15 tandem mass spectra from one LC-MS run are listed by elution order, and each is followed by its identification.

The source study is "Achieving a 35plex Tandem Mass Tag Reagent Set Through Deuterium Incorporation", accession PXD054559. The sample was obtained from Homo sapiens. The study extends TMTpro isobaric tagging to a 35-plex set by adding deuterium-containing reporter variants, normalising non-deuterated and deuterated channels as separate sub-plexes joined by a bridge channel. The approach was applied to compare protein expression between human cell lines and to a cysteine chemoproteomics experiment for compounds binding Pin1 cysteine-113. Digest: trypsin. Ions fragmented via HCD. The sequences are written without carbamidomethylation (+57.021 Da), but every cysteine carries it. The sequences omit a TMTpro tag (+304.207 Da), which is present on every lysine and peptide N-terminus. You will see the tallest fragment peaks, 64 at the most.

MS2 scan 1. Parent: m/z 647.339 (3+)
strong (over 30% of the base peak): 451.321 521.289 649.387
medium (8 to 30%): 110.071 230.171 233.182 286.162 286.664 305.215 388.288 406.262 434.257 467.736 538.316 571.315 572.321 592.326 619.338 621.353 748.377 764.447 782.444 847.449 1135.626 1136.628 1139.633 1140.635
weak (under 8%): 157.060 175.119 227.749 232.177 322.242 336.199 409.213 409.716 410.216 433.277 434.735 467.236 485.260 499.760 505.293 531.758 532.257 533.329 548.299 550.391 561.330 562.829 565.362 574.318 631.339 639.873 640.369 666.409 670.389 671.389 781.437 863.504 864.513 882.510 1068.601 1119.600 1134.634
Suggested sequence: EHVM[Oxidation]NEVDTNK 99%
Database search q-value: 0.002
Neutral mass: 1938.995 Da
Order not shown by the fragments: N5-V7
Interpreted peaks:
imm. H 110.071
b(2)(2+) 286.162
cleaved tag 305.215
a(1) 406.262
b(4)(2+) 409.213
b(1) 434.257
y(1) 451.321
y(2) 565.362
b(2) 571.315
y(3)-NH3 649.387
y(3) 666.409
b(3) 670.389
y(4) 781.437

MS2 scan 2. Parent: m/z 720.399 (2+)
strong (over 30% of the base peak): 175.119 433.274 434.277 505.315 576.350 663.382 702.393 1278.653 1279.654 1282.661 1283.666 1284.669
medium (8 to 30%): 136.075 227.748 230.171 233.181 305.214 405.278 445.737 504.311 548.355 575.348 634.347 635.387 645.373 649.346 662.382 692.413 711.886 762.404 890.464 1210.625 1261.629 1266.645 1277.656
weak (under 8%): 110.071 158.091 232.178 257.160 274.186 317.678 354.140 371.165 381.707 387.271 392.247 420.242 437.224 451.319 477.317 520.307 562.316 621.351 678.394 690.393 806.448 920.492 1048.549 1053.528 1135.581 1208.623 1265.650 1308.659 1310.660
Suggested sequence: SQNQQYLVR 90%
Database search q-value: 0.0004
Neutral mass: 1438.783 Da
Order not shown by the fragments: none
Interpreted peaks:
imm. Y 136.075
y(1)-NH3 158.091
y(1) 175.119
y(2)-NH3 257.160
y(2) 274.186
cleaved tag 305.214
y(3) 387.271
b(1) 392.247
b(2) 520.307
b(3) 634.347
y(5) 678.394
precursor-NH3(2+) 711.886
b(4) 762.404
y(6) 806.448
b(5) 890.464
y(7) 920.492
y(8) 1048.549
b(6) 1053.528

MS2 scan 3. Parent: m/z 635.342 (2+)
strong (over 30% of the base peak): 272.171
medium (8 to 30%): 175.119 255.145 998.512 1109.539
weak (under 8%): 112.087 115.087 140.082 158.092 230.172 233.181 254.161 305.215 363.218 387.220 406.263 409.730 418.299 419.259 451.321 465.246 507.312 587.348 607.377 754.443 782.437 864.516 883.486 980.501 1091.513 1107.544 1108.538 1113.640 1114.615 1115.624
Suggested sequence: TTQFTDPR 99%
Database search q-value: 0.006
Neutral mass: 1268.669 Da
Order not shown by the fragments: Q3-F4
Interpreted peaks:
imm. R-NH3 112.087
y(1)-NH3 158.092
y(1) 175.119
y(2)-H2O 254.161
y(2)-NH3 255.145
y(2) 272.171
cleaved tag 305.215
b(1) 406.263
b(2) 507.312
a(3) 607.377
a(4) 754.443
b(4) 782.437
b(5) 883.486
b(6)-H2O 980.501
b(6) 998.512

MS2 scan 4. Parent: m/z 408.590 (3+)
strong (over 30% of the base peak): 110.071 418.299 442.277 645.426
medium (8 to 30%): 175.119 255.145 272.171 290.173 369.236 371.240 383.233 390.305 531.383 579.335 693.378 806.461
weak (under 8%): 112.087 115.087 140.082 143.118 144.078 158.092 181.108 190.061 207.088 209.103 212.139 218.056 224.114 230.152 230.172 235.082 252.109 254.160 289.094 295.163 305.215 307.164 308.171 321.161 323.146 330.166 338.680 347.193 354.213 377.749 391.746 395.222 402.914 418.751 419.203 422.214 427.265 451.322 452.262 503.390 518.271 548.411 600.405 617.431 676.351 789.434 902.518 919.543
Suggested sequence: LLNHAVPR 99%
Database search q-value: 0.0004
Neutral mass: 1222.748 Da
Order not shown by the fragments: none
Interpreted peaks:
imm. H 110.071
imm. R-NH3 112.087
y(1)-NH3 158.092
y(1) 175.119
HA-CO internal 181.108
HA internal 209.103
NH-CO internal 224.114
NH internal 252.109
y(2)-H2O 254.160
y(2)-NH3 255.145
y(2) 272.171
y(5)(2+) 290.173
cleaved tag 305.215
HAV internal 308.171
NHA internal 323.146
y(6)-NH3(2+) 338.680
y(6)(2+) 347.193
y(3)-NH3 354.213
y(3) 371.240
b(4)-NH3(2+) 383.233
a(1) 390.305
b(4)(2+) 391.746
y(7)-NH3(2+) 395.222
precursor-NH3(3+) 402.914
b(1) 418.299
b(5)-NH3(2+) 418.751
NHAV internal 422.214
b(5)(2+) 427.265
y(4) 442.277
a(2) 503.390
b(2) 531.383
y(5) 579.335
a(3) 617.431
b(3) 645.426
y(6)-NH3 676.351
y(6) 693.378
y(7)-NH3 789.434
y(7) 806.461

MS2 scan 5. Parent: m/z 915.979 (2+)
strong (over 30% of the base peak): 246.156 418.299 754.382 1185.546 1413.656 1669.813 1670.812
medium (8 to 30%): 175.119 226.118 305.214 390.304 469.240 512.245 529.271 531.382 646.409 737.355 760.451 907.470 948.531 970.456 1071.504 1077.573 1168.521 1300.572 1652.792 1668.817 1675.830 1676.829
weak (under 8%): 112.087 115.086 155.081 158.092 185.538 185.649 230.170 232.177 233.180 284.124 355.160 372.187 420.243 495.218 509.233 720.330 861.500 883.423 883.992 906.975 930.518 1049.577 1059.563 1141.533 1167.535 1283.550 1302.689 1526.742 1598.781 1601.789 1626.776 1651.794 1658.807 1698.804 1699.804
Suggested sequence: ILDNTSEPQPGEAR 99%
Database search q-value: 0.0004
Neutral mass: 1829.943 Da
Order not shown by the fragments: P8-Q9, P10-E12
Interpreted peaks:
imm. R-NH3 112.087
PG internal 155.081
y(1)-NH3 158.092
y(1) 175.119
PQ internal 226.118
y(2) 246.156
PGE internal 284.124
cleaved tag 305.214
EPQ internal 355.160
a(1) 390.304
b(1) 418.299
PQPGE internal 509.233
y(5)-NH3 512.245
y(5) 529.271
b(2) 531.382
b(3) 646.409
y(7)-NH3 737.355
y(7) 754.382
b(4) 760.451
b(5) 861.500
y(8) 883.423
precursor-H2O(2+) 906.975
precursor-NH3(2+) 907.470
b(6)-H2O 930.518
b(6) 948.531
y(9) 970.456
a(7) 1049.577
b(7)-H2O 1059.563
y(10) 1071.504
b(7) 1077.573
y(11)-H2O 1167.535
y(11)-NH3 1168.521
y(11) 1185.546
y(12)-NH3 1283.550
y(12) 1300.572
b(9) 1302.689
y(13) 1413.656

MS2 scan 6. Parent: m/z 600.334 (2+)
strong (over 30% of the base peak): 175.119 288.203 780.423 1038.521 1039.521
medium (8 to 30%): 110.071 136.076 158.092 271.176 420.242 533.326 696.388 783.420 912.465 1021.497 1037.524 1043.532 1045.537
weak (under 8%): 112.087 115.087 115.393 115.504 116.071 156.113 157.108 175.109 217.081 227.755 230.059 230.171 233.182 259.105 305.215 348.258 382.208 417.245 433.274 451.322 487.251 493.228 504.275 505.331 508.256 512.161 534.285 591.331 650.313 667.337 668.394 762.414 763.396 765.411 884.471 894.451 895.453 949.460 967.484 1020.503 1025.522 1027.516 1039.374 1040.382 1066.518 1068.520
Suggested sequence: DLYSELR 99%
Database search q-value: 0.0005
Neutral mass: 1198.653 Da
Order not shown by the fragments: none
Interpreted peaks:
imm. R-NH3 112.087
imm. Y 136.076
y(1)-H2O 157.108
y(1)-NH3 158.092
y(1) 175.119
SE internal 217.081
y(2)-NH3 271.176
y(2) 288.203
cleaved tag 305.215
y(6)-NH3(2+) 382.208
y(3) 417.245
b(1) 420.242
y(4)-NH3 487.251
LYSE internal 493.228
y(4) 504.275
a(2) 505.331
b(2) 533.326
precursor-H2O(2+) 591.331
y(5)-NH3 650.313
y(5) 667.337
a(3) 668.394
b(3) 696.388
y(6)-H2O 762.414
y(6)-NH3 763.396
b(4)-H2O 765.411
y(6) 780.423
b(4) 783.420
a(5) 884.471
b(5)-H2O 894.451
b(5) 912.465

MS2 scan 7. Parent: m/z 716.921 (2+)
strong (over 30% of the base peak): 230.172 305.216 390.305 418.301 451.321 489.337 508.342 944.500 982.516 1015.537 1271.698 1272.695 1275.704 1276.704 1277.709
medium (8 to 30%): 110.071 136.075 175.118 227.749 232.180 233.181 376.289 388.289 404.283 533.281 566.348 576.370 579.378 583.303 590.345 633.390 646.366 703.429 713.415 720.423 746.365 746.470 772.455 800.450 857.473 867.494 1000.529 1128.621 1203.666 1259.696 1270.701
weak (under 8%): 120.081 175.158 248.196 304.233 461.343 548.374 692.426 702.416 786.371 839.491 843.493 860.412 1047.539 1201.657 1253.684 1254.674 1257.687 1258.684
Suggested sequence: LASGSFDK 99%
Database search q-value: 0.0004
Neutral mass: 1431.827 Da
Order not shown by the fragments: none
Interpreted peaks:
imm. F 120.081
cleaved tag 305.216
a(1) 390.305
b(1) 418.301
y(1) 451.321
a(2) 461.343
b(2) 489.337
a(3) 548.374
y(2) 566.348
b(3) 576.370
b(4) 633.390
a(5) 692.426
b(5)-H2O 702.416
y(3) 713.415
b(5) 720.423
y(4) 800.450
y(5) 857.473
b(6) 867.494
y(6) 944.500
b(7) 982.516
y(7) 1015.537

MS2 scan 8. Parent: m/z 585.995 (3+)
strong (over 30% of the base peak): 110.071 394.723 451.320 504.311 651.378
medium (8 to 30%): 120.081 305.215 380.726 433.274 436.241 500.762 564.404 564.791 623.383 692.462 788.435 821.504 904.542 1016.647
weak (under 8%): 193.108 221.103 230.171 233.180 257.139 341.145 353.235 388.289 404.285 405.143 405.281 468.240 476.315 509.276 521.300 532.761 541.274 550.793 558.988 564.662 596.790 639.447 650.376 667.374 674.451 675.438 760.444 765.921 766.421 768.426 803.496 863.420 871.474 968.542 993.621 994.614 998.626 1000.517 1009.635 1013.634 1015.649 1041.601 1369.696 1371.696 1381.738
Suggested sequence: QAFHM[Oxidation]EQLK 99%
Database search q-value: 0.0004
Neutral mass: 1754.963 Da
Order not shown by the fragments: none
Interpreted peaks:
imm. H 110.071
imm. F 120.081
cleaved tag 305.215
b(4)(2+) 394.723
M[Oxidation]EQ internal 405.143
a(1) 405.281
b(1) 433.274
y(1) 451.320
b(5)(2+) 468.240
a(2) 476.315
b(2) 504.311
b(6)(2+) 532.761
y(2) 564.404
precursor-CH4SO(3+) 564.662
b(7)(2+) 596.790
a(3) 623.383
b(3) 651.378
y(3)-H2O 674.451
y(3)-NH3 675.438
y(3) 692.462
a(4) 760.444
b(4) 788.435
y(4)-H2O 803.496
y(4) 821.504
b(5)-CH4SO 871.474
y(5)-CH4SO 904.542
y(5) 968.542
b(6)-CH4SO 1000.517
y(6)-CH4SO 1041.601

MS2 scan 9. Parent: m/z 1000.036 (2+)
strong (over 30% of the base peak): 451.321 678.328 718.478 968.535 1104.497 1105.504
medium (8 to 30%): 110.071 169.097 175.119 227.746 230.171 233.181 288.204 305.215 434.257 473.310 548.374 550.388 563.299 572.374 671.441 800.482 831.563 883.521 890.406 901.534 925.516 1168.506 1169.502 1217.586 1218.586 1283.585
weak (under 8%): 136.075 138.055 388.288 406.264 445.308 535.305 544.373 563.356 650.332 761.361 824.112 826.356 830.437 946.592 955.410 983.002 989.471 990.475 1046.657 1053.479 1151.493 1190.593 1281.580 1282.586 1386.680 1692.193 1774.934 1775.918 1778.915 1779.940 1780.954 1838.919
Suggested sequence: EEDM[Oxidation]EVDIPAVK 99%
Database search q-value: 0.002
Neutral mass: 1998.057 Da
Order not shown by the fragments: M4-V6, P9-A10
Interpreted peaks:
cleaved tag 305.215
a(1) 406.264
b(1) 434.257
y(1) 451.321
a(2) 535.305
y(2) 550.388
b(2) 563.299
a(3) 650.332
b(3) 678.328
y(4) 718.478
b(4)-CH4SO 761.361
y(5) 831.563
b(5)-CH4SO 890.406
y(6) 946.592
b(6)-CH4SO 989.471
b(6)-CH4SO iso1 990.475
b(6) 1053.479
b(7)-CH4SO 1104.497
b(7)-CH4SO iso1 1105.504
b(7) 1168.506
b(8)-CH4SO 1217.586
b(8) 1281.580

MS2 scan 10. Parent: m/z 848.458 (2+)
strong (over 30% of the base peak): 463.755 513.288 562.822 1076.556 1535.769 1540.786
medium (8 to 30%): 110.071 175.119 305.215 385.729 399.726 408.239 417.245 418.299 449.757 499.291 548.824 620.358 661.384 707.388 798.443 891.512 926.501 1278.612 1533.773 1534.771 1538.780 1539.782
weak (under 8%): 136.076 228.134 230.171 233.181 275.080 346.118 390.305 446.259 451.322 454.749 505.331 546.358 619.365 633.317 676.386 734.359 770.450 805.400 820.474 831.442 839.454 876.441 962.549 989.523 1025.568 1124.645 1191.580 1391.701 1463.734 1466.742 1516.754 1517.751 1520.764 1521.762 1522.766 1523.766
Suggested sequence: LSDSIAATSELER 99%
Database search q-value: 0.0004
Neutral mass: 1694.901 Da
Order not shown by the fragments: S9-E10, L11-E12
Interpreted peaks:
y(1) 175.119
cleaved tag 305.215
a(1) 390.305
y(3) 417.245
b(1) 418.299
b(2) 505.331
b(3) 620.358
y(5) 633.317
b(4) 707.388
y(6) 734.359
y(7) 805.400
b(5) 820.474
precursor-H2O(2+) 839.454
y(8) 876.441
b(6) 891.512
b(7) 962.549
y(9) 989.523
y(10) 1076.556
y(11) 1191.580
y(12) 1278.612

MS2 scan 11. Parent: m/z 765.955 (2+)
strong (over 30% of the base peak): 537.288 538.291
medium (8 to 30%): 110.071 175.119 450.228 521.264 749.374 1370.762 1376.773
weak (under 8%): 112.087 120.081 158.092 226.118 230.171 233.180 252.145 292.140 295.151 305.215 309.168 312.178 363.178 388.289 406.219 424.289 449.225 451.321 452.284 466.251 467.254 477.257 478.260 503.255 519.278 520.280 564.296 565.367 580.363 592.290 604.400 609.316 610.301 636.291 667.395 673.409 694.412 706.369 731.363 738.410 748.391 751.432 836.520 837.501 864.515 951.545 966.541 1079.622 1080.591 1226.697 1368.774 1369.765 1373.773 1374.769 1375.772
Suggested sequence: FIEGISEK 90%
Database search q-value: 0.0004
Neutral mass: 1529.895 Da
Order not shown by the fragments: none
Interpreted peaks:
imm. F 120.081
cleaved tag 305.215
a(1) 424.289
y(1) 451.321
b(1) 452.284
b(2) 565.367
y(2) 580.363
y(3) 667.395
b(3) 694.412
b(4) 751.432
a(5) 836.520
y(5) 837.501
b(5) 864.515
b(6) 951.545
y(6) 966.541
y(7) 1079.622
b(7) 1080.591

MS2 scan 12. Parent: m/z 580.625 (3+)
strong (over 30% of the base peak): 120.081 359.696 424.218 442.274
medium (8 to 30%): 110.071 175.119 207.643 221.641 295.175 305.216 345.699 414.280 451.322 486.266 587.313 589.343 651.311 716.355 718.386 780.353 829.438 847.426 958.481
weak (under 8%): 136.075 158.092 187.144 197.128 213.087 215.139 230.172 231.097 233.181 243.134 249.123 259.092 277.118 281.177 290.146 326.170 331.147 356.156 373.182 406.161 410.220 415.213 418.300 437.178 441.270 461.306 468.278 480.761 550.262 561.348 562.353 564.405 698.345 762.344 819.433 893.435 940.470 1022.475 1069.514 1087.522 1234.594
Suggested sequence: HFEELETIM[Oxidation]DR 99%
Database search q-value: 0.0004
Neutral mass: 1738.853 Da
Order not shown by the fragments: none
Interpreted peaks:
imm. H 110.071
imm. F 120.081
y(1)-NH3 158.092
y(1) 175.119
TI-CO internal 187.144
TI-H2O internal 197.128
ET-H2O internal 213.087
TI internal 215.139
b(1)(2+) 221.641
ET internal 231.097
EL internal 243.134
FE-CO internal 249.123
EE internal 259.092
FE internal 277.118
y(2) 290.146
b(2)(2+) 295.175
cleaved tag 305.216
b(3)(2+) 359.696
y(3)-CH4SO 373.182
FEE internal 406.161
a(1) 414.280
b(4)-H2O(2+) 415.213
b(4)(2+) 424.218
y(3) 437.178
b(1) 442.274
b(5)(2+) 480.761
y(4)-CH4SO 486.266
y(4) 550.262
a(2) 561.348
y(5)-CH4SO 587.313
b(2) 589.343
y(5) 651.311
y(6)-CH4SO 716.355
b(3) 718.386
y(6)-H2O 762.344
y(6) 780.353
a(4) 819.433
y(7)-CH4SO 829.438
b(4) 847.426
y(7) 893.435
y(8)-CH4SO 958.481
y(8) 1022.475
y(9)-CH4SO 1087.522
y(10)-CH4SO 1234.594

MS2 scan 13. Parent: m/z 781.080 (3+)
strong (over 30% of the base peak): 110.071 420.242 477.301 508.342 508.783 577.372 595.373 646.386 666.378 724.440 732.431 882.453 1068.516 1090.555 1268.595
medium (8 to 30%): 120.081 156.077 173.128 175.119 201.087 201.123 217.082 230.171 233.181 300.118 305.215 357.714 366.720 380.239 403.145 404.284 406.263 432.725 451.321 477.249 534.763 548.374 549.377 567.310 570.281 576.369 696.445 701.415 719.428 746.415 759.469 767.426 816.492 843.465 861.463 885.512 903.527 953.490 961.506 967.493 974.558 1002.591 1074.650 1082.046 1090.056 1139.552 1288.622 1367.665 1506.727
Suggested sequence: DFVTDADAEVLEHSGK 99%
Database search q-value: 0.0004
Neutral mass: 2340.218 Da
Order not shown by the fragments: L11-E12
Interpreted peaks:
imm. H 110.071
imm. F 120.081
VT-CO internal 173.128
AE internal 201.087
VT internal 201.123
TD internal 217.082
cleaved tag 305.215
y(4)-H2O(2+) 357.714
y(4)(2+) 366.720
TDAD internal 403.145
b(1) 420.242
y(1) 451.321
y(2) 508.342
b(2) 567.310
y(3) 595.373
b(3) 666.378
y(4) 732.431
b(4) 767.426
y(5)-H2O 843.465
b(5) 882.453
b(6) 953.490
y(6) 974.558
b(7) 1068.516
b(8) 1139.552
b(9) 1268.595
b(10) 1367.665

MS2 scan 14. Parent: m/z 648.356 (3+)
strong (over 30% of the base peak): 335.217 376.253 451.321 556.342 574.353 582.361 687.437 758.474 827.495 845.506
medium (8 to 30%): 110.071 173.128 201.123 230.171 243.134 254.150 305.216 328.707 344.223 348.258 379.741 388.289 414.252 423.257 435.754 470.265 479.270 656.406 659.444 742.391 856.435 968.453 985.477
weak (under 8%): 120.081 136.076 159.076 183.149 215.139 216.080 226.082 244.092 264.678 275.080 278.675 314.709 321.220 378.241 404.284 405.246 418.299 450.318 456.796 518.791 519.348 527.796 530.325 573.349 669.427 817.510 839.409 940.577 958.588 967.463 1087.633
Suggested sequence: APTLASLENCMK 99%
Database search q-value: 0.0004
Neutral mass: 1942.046 Da
Order not shown by the fragments: P2-T3
Interpreted peaks:
AS internal 159.076
SL-CO internal 173.128
SL internal 201.123
TL internal 215.139
EN-H2O internal 226.082
LE internal 243.134
EN internal 244.092
NC internal 275.080
cleaved tag 305.216
a(1) 348.258
b(1) 376.253
y(1) 451.321
PTLAS internal 470.265
b(3)-H2O 556.342
b(3) 574.353
y(2) 582.361
a(4) 659.444
b(4)-H2O 669.427
b(4) 687.437
y(3) 742.391
b(5) 758.474
a(6) 817.510
b(6)-H2O 827.495
y(4)-NH3 839.409
b(6) 845.506
y(4) 856.435
b(7)-H2O 940.577
b(7) 958.588
y(5)-H2O 967.463
y(5)-NH3 968.453
y(5) 985.477
b(8) 1087.633

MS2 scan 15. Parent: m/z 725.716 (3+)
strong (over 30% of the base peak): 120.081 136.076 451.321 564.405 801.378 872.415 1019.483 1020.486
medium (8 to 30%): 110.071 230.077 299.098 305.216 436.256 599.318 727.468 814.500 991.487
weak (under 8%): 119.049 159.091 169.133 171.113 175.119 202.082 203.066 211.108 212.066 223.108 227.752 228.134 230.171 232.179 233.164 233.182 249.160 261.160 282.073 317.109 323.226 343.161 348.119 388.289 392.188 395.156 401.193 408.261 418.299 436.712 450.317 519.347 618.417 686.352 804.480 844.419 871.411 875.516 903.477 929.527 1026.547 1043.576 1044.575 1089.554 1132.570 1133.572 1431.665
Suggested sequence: MYSDAFLNDSYLK 99%
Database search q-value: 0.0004
Neutral mass: 2174.126 Da
Order not shown by the fragments: none
Interpreted peaks:
imm. F 120.081
imm. Y 136.076
ND-CO internal 202.082
SD internal 203.066
LN internal 228.134
ND internal 230.077
FL-CO internal 233.164
FL internal 261.160
NDS-H2O internal 299.098
cleaved tag 305.216
NDS internal 317.109
LND internal 343.161
a(1) 408.261
b(1) 436.256
y(1) 451.321
y(2) 564.405
b(2) 599.318
b(3) 686.352
y(3) 727.468
b(4) 801.378
y(4) 814.500
a(5) 844.419
b(5) 872.415
y(5) 929.527
a(6) 991.487
b(6) 1019.483
b(6) iso1 1020.486
y(6)-NH3 1026.547
y(6) 1043.576
y(6) iso1 1044.575
b(7) 1132.570
b(7) iso1 1133.572